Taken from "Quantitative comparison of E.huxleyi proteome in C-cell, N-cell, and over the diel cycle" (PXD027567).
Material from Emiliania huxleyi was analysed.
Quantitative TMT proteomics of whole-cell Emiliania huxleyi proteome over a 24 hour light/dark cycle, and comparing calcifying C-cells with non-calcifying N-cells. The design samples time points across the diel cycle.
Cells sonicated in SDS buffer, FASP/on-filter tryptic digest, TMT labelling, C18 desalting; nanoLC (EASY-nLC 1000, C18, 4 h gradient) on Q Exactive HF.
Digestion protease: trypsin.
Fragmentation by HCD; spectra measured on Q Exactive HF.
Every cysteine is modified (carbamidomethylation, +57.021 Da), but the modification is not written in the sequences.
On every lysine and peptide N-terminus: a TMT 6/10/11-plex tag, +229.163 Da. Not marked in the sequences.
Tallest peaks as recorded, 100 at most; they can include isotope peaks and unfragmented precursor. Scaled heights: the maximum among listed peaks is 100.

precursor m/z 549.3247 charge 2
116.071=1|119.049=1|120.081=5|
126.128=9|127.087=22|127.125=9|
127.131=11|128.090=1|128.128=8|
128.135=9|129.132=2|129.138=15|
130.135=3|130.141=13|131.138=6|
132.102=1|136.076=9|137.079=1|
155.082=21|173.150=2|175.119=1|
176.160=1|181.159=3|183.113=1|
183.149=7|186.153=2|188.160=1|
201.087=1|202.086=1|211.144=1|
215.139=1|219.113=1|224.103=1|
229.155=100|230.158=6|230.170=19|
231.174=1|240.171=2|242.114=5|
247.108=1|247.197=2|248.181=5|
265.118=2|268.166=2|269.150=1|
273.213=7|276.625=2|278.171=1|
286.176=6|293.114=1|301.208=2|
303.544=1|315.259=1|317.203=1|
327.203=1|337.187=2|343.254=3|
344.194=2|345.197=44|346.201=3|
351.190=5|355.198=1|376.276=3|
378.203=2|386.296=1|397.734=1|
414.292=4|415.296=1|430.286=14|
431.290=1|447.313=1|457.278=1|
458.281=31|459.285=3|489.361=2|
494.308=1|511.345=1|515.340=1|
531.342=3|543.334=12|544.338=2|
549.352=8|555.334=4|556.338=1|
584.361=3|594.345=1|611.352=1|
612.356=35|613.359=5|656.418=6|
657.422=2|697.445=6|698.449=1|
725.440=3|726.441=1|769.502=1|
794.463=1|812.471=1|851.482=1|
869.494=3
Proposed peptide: DLPGISGPL - 0.99
Calculated monoisotopic mass: 1096.6331 Da; Error: +1.6 ppm; Explained intensity: 77%; Bond coverage: 8 of 8; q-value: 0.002; Neutral mass: 1096.635 Da; Specificity: one end was not made by the enzyme; Order not shown by the fragments: none
Annotated peaks:
126.128: reporter ion
127.087: int PG-CO
127.125: reporter ion
127.131: reporter ion
128.090: int PG-CO isotope
128.128: reporter ion
128.135: reporter ion
129.132: reporter ion
129.138: reporter ion
130.135: reporter ion
130.141: reporter ion
131.138: reporter ion
132.102: y1
155.082: int PG
211.144: y2-H2O
224.103: int SGP-H2O
229.155: y2
230.158: y2 isotope
230.170: intact tag
231.174: intact tag isotope
242.114: int SGP
268.166: y3-H2O
286.176: y3
317.203: a1
345.197: b1
346.201: b1 isotope
355.198: y4-H2O
430.286: a2
431.290: a2 isotope
458.281: b2
459.285: b2 isotope
555.334: b3
556.338: b3 isotope
584.361: a4
594.345: b4-H2O
612.356: b4
613.359: b4 isotope
697.445: a5
698.449: a5 isotope
725.440: b5
726.441: b5 isotope
794.463: b6-H2O
812.471: b6
851.482: b7-H2O
869.494: b7